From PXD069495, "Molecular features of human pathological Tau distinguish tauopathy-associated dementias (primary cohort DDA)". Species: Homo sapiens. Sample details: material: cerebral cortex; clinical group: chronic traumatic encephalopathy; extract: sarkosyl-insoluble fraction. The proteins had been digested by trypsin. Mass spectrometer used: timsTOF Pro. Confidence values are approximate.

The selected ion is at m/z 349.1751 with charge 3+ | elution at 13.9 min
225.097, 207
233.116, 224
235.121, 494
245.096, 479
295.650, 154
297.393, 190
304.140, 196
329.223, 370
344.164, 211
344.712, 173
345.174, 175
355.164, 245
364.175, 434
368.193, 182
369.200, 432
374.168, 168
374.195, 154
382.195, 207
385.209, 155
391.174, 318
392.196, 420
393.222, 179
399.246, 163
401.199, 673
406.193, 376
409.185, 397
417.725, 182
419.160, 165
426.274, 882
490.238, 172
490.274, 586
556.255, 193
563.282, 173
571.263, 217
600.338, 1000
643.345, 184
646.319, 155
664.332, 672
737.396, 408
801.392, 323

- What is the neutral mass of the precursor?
  Taking the proton mass 1.00728 off the m/z and then multiplying by 3 gives 1044.503 Da.

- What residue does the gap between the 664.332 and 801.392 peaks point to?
  Observed 137.060, residue mass 137.059, matched to histidine (H).

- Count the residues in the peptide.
  Its length is 9 residues.

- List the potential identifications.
  FPHSSPM[Oxidation]VK - good

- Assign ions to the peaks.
  344.164: int. PM[Oxidation]V
364.175: b3-H2O
369.200: y7-CH4SO²⁺
392.196: y7-H2O²⁺
393.222: y3
401.199: y7²⁺
409.185: int. PHSS
419.160: int. SSPM[Oxidation]
426.274: y4-CH4SO
490.274: y4
556.255: b5
600.338: y6-CH4SO
646.319: y6-H2O
664.332: y6
737.396: y7-CH4SO
801.392: y7

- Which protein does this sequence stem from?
  Diacylglycerol kinase beta (DGKB, Q9Y6T7), residues 91 to 99.

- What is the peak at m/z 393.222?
  The peak at m/z 393.222 comes from y3, that is, the last 3 residues (MVK), charge 1+.

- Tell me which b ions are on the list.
  b5.

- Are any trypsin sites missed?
  None present.